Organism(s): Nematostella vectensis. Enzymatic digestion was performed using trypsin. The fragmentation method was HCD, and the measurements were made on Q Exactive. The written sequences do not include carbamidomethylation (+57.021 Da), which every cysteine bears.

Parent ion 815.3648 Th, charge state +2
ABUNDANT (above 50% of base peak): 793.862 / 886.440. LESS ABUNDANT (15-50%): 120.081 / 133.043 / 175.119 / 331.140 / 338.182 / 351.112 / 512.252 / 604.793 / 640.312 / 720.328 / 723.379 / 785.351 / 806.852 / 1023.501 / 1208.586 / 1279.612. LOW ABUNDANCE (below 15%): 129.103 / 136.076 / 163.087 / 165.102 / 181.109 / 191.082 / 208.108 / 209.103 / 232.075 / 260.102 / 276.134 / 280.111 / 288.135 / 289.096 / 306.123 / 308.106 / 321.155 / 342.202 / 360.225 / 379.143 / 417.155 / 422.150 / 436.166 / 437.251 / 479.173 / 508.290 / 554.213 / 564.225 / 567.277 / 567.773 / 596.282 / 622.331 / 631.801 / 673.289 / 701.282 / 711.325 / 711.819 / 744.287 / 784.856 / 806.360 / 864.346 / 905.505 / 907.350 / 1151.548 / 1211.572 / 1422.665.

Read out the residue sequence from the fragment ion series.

Precursor record: m/z 815.3648 | charge 2+ | neutral mass 1628.715 Da.

y ladder from the C-terminus, baseline water + proton = 19.018:
y1 175.119: +156.101 = R
y2 338.182: +163.063 = Y
y3 437.251: +99.069 = V
y4 508.290: +71.039 = A
y5 622.331: +114.041 = N
y6 723.379: +101.048 = T
y7 886.440: +163.061 = Y
y8 1023.501: +137.061 = H
y10 1208.586: +185.085 = perhaps A + N, or G + Q (order unknown)
y11 1279.612: +71.026 = A
Difference between MH+ and the last y ion: 350.11 = unidentified residues

Here is the b series, read from the N-terminus and starting from a proton (1.007):
b1 191.082: +190.075 = F with the terminal +43.01
b2 351.112: +160.030 = C(+57.02)
b3 422.150: +71.038 = A
b4 479.173: +57.023 = G
b6 744.287: +265.114 = perhaps H + Q (order unknown)
b7 907.350: +163.063 = Y

The complement of y 1023.501 lies 128.06 from b 479.173: Q

The peptide comes out as [Carbamyl]-FCAGQHYTNAVYR, calculated mass 1628.715 Da.

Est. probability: 85%
Peak annotations:
ion	m/z
y1	175.119
y2	338.182
y3	437.251
y4	508.290
y5	622.331
y6	723.379
y7	886.440
y8	1023.501
y8++	512.252
y10	1208.586
y10++	604.793
y11	1279.612
y11++	640.312
y12++	720.328
b1	191.082
b2	351.112
b3	422.150
b4	479.173
b6	744.287
b7	907.350
y2-NH3	321.155
y9-H2O++	567.277
y9-NH3++	567.773
y10-NH3++	596.282
y11-NH3++	631.801
y12-H2O++	711.325
y12-NH3++	711.819
a1	163.087
precursor-H2O++	806.360
precursor-NH3++	806.852
int. CA	232.075
int. CAG	289.096
int. CAGQ	417.155
imm(F)	120.081
imm(C(cam))	133.043
imm(Y)	136.076